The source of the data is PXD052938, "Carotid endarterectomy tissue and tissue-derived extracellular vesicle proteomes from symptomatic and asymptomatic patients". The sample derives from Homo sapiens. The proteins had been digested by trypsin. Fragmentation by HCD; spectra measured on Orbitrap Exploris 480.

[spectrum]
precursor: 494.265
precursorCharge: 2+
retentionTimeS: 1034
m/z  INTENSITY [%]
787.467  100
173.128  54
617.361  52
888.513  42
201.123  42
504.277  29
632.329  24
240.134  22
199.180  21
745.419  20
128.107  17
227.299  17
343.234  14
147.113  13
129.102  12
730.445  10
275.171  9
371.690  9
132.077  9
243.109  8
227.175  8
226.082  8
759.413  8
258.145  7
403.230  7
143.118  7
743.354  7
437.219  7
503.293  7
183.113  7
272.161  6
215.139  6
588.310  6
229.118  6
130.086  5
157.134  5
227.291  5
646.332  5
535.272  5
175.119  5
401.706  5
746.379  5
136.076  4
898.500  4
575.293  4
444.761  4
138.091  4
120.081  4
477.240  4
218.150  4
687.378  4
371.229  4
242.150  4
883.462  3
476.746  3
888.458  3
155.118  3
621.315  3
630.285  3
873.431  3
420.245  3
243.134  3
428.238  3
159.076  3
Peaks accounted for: 175.12: y1 +R | 503.29: y4 +SLQ | 745.42: y6 +LE | 243.11: b2 +NQ | 428.24: y7-H2O++ | 226.08: b2-NH3
Best match: NQLESLQR
Est. probability: 90%
Modified residues: none; Molecular formula: C40H70N14O15; Monoisotopic mass: 986.5145 Da; Matched intensity: 7%; Bond coverage: 3 of 7; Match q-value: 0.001; Protein: SLC35A4 upstream open reading frame protein (SLC35A4, L0R6Q1); Neutral mass: 986.515 Da; Residues whose order the peaks leave open: N1-Q2, L3-E4, S5-Q7